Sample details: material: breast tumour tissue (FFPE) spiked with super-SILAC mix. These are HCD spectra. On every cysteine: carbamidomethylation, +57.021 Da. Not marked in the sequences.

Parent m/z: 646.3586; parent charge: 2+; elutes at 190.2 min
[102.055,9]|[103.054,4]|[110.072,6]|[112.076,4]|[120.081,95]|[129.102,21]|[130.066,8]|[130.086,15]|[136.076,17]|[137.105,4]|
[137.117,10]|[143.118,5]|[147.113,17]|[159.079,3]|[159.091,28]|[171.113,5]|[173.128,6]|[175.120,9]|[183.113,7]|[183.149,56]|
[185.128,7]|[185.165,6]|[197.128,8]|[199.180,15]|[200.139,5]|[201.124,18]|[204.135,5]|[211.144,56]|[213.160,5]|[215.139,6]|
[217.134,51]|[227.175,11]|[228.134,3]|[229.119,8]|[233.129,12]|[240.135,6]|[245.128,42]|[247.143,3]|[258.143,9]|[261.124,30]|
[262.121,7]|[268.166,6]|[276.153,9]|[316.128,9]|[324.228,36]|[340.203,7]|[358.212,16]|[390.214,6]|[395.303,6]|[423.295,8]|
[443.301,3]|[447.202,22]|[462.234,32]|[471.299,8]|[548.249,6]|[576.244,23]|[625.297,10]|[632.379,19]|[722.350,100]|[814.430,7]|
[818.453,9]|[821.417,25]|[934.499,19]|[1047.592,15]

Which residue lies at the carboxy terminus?
Residue: lysine (K).

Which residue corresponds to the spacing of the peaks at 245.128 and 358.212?
The separation is 113.084, consistent with leucine or isoleucine (L/I) at residue mass 113.084.

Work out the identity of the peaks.
147.113: y1 | 276.153: y2 | 462.234: y3 | 625.297: y4 | 722.350: y5 | 821.417: y6 | 934.499: y7 | 1047.592: y8 | 245.128: b2 | 358.212: b3 | 471.299: b4 | 129.102: y1-H2O | 130.086: y1-NH3 | 258.143: y2-H2O | 340.203: b3-H2O | 217.134: a2 | 443.301: a4 | 183.149: int PL-CO | 185.165: int LV-CO | 197.128: int VP | 199.180: int LL-CO | 211.144: int PL | 213.160: int LV | 227.175: int LL | 233.129: int PY-CO | 261.124: int PY | 316.128: int WE | 324.228: int PLL | 423.295: int PLLV | 447.202: int PYW | 576.244: int PYWE | 102.055: immonium E | 120.081: immonium F | 136.076: immonium Y | 159.091: immonium W

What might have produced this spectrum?
  FPLLVPYWEK - 99%

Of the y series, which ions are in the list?
y1, y2, y3, y4, y5, y6, y7 and y8.

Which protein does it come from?
Calsequestrin-1 (CASQ1, P31415), residues 326 to 335.

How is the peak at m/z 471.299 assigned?
Assignment for m/z 471.299: b4, i.e. the first 4 residues (FPLL), charge 1+.

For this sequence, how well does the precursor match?
The calculated m/z equals 646.3579; accordingly, the error equals +1.1 ppm.